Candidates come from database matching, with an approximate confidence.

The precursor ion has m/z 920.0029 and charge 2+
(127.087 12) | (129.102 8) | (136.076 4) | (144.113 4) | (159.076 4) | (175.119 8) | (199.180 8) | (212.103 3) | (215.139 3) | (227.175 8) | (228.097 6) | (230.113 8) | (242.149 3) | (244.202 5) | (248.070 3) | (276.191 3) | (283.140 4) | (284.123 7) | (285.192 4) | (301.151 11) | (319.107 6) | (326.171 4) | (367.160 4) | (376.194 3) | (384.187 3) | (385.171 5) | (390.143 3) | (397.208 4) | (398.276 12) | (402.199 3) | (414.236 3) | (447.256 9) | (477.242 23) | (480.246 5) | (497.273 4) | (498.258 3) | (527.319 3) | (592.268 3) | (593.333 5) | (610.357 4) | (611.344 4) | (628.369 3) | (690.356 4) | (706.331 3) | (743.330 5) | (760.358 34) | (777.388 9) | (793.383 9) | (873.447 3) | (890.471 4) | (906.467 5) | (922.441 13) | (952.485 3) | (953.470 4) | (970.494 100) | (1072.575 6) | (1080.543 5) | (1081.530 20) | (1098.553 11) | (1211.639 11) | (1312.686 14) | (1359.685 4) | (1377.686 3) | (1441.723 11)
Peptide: ILK(+43.01)ETLQPLPADTSNR - 0.90
Modified residues: carbamylation on K3; Monoisotopic mass: 1837.9898 Da; Mass error: +0.8 ppm; Intensity explained: 68%; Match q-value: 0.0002; Protein: UTP--glucose-1-phosphate uridylyltransferase (PTSG_07251, F2UEH6); Location: 187-202; Taxon: Salpingoeca rosetta; Observed mass: 1837.991 Da; Residues the ladder does not order: P10-A11, S14-N15
Assignments:
* 175.119 = y1+
* 199.180 = a2+
* 215.139 = int. TL
* 227.175 = b2+
* 242.149 = int. LQ
* 283.140 = int. K(+43.01)E-H2O
* 284.123 = int. PAD
* 285.192 = int. LK(+43.01)
* 301.151 = int. K(+43.01)E
* 376.194 = y3+
* 384.187 = int. K(+43.01)ET-H2O
* 385.171 = int. PADT
* 397.208 = int. LPAD
* 398.276 = b3+
* 402.199 = int. K(+43.01)ET
* 414.236 = int. LK(+43.01)E
* 477.242 = y4+
* 527.319 = b4+
* 592.268 = y5+
* 610.357 = b5-H2O+
* 611.344 = b5-NH3+
* 628.369 = b5+
* 743.330 = y7-NH3+
* 760.358 = y7+
* 873.447 = y8+
* 952.485 = y9-H2O+
* 953.470 = y9-NH3+
* 970.494 = y9+
* 1080.543 = y10-H2O+
* 1081.530 = y10-NH3+
* 1098.553 = y10+
* 1211.639 = y11+
* 1312.686 = y12+
* 1441.723 = y13+

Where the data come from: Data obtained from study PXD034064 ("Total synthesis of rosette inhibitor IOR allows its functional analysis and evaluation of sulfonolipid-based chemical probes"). Proteins were proteolysed with trypsin.